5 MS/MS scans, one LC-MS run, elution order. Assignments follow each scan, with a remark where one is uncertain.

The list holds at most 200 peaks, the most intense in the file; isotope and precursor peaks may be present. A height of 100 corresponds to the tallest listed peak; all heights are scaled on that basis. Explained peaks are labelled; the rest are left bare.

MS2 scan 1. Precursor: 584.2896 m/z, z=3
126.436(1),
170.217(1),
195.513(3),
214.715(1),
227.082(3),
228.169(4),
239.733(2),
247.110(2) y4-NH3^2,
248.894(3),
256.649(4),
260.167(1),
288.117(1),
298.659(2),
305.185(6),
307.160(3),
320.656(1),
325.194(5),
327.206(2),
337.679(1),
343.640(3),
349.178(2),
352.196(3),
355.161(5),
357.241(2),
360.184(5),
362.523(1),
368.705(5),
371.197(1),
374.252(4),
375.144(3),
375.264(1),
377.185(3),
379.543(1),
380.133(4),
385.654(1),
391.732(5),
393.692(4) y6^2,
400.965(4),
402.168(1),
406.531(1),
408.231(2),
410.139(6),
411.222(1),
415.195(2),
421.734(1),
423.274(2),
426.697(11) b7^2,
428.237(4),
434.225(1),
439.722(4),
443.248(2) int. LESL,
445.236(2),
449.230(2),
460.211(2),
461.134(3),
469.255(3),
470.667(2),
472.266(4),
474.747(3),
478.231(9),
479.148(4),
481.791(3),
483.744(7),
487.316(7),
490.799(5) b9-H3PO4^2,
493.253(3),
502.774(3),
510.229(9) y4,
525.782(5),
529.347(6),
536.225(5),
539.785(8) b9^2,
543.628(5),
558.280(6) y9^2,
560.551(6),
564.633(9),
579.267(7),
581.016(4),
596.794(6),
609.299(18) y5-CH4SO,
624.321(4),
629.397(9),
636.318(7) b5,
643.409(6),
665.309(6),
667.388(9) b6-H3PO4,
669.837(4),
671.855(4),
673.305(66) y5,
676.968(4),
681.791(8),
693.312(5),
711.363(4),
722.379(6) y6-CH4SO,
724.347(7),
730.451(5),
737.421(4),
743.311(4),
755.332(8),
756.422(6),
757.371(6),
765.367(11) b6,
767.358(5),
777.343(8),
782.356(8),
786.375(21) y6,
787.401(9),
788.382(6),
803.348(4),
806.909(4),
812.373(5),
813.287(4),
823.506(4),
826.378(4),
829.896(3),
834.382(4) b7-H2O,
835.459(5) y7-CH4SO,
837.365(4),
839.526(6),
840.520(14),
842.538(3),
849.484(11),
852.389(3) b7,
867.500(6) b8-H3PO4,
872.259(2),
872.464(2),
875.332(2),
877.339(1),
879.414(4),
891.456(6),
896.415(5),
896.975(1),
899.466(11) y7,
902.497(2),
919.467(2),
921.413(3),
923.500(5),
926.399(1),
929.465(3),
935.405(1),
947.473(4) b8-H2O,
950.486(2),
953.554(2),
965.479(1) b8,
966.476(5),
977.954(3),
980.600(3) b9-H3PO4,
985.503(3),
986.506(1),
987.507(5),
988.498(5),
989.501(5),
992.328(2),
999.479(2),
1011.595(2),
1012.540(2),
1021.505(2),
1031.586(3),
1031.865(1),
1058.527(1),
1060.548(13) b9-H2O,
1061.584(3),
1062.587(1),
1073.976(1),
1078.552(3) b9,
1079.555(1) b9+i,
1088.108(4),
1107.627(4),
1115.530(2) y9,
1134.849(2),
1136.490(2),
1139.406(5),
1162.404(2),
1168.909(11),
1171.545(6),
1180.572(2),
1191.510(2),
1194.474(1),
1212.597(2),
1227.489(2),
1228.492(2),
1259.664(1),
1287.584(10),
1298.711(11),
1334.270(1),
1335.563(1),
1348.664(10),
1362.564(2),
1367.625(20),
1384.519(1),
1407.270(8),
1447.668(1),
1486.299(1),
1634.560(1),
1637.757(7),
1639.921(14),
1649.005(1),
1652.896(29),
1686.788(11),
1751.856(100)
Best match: RAKS[Phospho]LESLIYM[Oxidation]STR (55%)

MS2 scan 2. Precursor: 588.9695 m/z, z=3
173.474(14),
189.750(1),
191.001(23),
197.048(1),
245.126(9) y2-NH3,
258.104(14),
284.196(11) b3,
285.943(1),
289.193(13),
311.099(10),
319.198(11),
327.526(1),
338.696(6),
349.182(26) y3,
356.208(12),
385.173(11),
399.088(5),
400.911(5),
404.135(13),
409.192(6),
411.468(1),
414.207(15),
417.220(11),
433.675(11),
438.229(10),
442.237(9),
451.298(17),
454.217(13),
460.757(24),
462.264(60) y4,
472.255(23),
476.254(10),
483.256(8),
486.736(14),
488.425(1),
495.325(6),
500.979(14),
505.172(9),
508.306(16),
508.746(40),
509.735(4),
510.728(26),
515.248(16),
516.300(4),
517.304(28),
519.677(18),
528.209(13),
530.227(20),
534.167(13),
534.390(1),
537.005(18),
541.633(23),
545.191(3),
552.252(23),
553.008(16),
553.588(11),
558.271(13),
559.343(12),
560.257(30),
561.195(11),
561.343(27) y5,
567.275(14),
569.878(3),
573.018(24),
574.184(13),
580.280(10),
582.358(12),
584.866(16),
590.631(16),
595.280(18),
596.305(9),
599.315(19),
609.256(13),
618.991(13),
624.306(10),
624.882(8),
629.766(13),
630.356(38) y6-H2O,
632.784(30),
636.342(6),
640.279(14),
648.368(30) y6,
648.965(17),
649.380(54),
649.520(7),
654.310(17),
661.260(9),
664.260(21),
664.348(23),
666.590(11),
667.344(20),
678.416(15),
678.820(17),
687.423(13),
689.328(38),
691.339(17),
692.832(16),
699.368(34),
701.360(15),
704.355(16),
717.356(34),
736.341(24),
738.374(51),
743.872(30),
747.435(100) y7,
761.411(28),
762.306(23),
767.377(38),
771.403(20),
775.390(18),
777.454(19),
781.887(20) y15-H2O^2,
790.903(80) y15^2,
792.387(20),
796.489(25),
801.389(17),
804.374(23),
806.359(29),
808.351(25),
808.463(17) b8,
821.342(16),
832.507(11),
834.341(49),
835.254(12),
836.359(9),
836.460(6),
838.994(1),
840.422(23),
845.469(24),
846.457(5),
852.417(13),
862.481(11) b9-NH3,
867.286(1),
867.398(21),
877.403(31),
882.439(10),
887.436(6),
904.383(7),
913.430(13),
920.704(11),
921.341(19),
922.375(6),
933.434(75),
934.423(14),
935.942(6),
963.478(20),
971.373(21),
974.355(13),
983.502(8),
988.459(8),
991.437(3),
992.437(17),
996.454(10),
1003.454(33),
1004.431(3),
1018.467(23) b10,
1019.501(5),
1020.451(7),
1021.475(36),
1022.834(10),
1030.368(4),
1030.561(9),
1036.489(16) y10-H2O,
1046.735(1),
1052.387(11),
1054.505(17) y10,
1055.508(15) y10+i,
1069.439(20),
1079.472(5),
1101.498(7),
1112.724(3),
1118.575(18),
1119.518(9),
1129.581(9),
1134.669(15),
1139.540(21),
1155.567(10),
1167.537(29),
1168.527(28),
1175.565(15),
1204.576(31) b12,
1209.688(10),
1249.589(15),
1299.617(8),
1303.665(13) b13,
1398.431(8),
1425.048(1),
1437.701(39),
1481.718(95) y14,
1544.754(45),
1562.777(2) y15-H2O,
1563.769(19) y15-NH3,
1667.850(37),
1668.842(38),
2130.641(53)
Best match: AIVAIENPADVSVISSR with an aluminium ion in place of three protons (+23.958 Da); the site is not settled (90%)

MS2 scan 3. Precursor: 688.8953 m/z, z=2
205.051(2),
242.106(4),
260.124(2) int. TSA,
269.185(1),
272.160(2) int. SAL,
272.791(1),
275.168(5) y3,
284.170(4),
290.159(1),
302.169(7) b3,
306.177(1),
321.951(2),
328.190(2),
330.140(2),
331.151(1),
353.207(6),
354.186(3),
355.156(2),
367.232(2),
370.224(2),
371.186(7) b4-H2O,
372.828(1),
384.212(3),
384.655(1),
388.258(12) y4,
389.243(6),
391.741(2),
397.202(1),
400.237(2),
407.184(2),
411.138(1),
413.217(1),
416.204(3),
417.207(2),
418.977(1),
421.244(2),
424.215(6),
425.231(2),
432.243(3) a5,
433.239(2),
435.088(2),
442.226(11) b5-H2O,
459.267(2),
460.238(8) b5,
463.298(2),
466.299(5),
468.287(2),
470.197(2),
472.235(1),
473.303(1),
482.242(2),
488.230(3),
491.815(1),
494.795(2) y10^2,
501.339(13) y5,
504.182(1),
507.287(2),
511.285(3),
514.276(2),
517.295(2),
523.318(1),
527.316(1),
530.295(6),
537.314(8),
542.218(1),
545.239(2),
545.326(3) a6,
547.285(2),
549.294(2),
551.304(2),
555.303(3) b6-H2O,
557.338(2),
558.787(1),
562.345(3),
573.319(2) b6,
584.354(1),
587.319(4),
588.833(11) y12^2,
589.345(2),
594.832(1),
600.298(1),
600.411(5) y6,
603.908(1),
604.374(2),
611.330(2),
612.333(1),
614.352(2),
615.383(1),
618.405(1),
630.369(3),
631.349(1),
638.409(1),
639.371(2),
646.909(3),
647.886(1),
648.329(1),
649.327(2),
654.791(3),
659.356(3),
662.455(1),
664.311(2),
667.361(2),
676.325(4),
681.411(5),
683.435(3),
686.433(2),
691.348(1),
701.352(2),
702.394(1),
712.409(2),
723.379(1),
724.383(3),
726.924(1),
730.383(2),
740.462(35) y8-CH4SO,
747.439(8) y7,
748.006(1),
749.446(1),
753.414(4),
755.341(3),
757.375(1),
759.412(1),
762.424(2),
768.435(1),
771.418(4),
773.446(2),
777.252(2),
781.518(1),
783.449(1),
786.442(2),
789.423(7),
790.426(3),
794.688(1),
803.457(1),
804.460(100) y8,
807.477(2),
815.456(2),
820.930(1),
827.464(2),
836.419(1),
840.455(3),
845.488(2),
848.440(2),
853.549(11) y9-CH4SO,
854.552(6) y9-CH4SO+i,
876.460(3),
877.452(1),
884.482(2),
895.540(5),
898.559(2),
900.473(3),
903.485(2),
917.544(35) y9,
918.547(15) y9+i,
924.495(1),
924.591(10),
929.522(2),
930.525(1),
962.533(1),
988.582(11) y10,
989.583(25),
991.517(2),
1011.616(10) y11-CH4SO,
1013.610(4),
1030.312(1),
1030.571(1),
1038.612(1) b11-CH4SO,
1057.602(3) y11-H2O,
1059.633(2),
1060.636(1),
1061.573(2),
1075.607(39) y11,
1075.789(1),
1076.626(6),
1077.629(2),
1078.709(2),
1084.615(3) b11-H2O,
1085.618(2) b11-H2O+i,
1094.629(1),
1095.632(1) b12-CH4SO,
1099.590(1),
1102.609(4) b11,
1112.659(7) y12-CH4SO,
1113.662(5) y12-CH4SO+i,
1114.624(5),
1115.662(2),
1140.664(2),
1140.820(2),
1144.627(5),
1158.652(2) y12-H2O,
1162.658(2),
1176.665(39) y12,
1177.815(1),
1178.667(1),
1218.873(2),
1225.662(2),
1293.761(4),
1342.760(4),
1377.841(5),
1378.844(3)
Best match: SITSALGM[Oxidation]VLLGAK (99%)

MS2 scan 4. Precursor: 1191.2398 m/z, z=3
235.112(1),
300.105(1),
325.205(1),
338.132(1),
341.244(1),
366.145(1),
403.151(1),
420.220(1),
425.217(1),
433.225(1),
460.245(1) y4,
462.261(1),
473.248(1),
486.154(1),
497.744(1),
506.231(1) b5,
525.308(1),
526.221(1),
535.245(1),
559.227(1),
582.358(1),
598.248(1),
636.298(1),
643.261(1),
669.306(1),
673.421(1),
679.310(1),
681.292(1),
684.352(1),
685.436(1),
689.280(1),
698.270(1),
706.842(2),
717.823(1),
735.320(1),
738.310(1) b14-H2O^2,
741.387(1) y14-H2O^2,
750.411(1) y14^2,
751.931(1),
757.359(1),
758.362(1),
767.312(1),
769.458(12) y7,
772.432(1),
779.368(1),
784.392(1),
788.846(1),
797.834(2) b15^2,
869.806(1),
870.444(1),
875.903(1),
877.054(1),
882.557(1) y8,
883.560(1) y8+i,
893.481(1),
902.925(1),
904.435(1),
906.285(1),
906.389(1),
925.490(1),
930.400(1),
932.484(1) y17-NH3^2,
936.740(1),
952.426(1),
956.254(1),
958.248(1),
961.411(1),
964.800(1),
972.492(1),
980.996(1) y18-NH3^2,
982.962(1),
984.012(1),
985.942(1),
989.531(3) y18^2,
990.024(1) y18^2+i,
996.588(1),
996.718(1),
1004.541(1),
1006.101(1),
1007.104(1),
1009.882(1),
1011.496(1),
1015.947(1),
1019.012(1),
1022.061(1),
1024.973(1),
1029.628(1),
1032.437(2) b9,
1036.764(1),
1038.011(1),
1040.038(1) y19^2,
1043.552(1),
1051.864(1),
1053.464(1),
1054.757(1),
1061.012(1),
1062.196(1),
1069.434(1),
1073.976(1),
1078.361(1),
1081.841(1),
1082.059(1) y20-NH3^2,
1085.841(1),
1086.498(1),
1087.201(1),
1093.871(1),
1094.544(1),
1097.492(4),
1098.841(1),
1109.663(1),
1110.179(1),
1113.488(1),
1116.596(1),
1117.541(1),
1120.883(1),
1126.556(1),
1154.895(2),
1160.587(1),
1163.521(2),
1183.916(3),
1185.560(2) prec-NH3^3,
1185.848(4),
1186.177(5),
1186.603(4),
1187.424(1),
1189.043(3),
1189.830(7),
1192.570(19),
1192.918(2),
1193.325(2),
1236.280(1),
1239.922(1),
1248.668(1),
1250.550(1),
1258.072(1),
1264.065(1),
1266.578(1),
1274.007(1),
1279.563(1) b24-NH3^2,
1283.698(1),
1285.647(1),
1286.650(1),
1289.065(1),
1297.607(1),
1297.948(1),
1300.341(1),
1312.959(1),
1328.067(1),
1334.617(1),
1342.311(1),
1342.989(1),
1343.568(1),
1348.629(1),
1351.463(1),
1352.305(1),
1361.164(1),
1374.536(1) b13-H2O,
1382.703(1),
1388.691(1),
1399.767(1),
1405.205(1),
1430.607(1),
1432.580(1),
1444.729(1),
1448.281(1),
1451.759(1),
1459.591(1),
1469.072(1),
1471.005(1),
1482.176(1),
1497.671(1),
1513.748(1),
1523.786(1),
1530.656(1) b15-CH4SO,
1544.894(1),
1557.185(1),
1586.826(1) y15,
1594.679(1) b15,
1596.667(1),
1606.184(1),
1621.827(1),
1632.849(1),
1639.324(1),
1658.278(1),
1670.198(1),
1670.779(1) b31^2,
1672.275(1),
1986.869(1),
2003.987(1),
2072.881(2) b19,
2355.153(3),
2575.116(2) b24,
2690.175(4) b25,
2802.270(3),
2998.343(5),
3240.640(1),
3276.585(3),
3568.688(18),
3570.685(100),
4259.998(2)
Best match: ASTVM[Oxidation]YHPEGESSTTPFFSTNSSLN[Deamidated]LPVLEVGR (45%) / ASTVM[Oxidation]YHPEGESSTTPFFSTNSSLNLPVLEVGR isolated at M+1 (25%) / ASTVM[Oxidation]YHPEGESSTTPFFSTN[Deamidated]SSLNLPVLEVGR (10%)

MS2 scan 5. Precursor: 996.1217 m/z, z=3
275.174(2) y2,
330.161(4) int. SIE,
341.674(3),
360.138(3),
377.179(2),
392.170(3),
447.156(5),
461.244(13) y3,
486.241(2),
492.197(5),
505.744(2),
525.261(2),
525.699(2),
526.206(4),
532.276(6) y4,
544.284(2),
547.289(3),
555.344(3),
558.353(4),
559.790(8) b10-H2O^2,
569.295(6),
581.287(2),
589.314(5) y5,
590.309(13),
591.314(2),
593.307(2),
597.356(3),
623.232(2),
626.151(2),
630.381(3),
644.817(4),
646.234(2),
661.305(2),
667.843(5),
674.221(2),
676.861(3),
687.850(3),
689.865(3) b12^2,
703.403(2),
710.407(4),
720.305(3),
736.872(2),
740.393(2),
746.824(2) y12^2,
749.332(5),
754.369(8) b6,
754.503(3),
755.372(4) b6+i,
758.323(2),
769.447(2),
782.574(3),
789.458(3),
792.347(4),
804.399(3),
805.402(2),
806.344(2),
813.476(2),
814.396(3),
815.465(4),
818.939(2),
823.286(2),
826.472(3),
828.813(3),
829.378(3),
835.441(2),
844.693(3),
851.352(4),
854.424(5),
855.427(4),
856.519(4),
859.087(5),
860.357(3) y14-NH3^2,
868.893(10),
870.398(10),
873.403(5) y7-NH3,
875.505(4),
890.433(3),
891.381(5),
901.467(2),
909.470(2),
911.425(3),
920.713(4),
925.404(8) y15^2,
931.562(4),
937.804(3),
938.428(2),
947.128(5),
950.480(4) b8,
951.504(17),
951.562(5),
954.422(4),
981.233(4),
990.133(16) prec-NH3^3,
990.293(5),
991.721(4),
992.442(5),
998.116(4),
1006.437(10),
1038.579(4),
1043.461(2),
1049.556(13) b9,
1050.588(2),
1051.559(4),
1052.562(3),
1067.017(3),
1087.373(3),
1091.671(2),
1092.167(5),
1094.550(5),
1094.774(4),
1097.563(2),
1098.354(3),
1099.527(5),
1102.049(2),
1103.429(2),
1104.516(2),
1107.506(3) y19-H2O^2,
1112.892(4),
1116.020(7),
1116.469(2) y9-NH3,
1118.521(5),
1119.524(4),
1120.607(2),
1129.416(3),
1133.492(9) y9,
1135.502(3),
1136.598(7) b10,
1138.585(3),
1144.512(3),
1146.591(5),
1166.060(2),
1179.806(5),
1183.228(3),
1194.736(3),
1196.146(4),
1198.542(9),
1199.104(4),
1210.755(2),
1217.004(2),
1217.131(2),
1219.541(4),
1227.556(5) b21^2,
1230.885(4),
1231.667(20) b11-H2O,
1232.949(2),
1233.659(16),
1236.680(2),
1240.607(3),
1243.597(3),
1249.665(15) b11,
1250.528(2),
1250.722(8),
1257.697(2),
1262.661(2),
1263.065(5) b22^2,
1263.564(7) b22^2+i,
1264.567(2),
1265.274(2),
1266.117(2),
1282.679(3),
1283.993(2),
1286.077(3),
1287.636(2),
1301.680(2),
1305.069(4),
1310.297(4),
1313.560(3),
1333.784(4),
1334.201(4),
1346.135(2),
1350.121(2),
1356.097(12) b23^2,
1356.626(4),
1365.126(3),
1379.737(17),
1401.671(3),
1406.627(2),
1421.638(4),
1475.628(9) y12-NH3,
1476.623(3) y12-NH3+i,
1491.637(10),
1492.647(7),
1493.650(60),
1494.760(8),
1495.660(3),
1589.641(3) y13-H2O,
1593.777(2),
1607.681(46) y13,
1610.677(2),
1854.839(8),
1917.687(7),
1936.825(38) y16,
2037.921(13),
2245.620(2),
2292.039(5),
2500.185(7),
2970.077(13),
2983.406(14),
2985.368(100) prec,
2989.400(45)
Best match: SFIKDYPVVSIEDPFDQDDWGAWQK isolated at M+1 (85%)

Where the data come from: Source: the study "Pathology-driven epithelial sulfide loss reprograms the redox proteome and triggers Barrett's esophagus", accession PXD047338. Sample source (organism): Homo sapiens. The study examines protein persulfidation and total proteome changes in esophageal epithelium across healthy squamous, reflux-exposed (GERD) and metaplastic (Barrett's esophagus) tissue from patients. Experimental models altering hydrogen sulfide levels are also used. Protease: trypsin. Run on timsTOF Pro 2.